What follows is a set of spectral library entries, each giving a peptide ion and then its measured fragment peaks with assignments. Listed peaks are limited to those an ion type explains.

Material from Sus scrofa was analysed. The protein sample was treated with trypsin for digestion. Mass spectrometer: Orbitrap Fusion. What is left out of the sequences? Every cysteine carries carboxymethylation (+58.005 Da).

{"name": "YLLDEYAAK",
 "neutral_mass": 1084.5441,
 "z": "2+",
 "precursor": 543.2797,
 "mz": [129.103, 130.087, 136.076, 147.113, 201.125, 218.151, 229.119, 245.078, 249.161, 277.157, 289.189, 358.164, 408.142, 452.254, 479.181, 521.231, 563.287, 564.274, 581.297, 696.324, 809.408, 922.492],
 "abundance": [0.10, 0.82, 1.00, 0.08, 0.16, 0.09, 0.03, 0.05, 0.96, 0.23, 0.13, 0.07, 0.07, 0.12, 0.10, 0.05, 0.03, 0.03, 0.15, 0.31, 0.87, 0.18],
 "ion": ["y1-H2O+", "y1-NH3+", "imm(Y)", "y1+", "y2-NH3+", "y2+", "int. LD", "int. DE", "a2+", "b2+", "y3+", "int. LDE", "int. DEY", "y4+", "int. DEYA", "int. LDEY", "y5-H2O+", "y5-NH3+", "y5+", "y6+", "y7+", "y8+"]}
How sure: 99%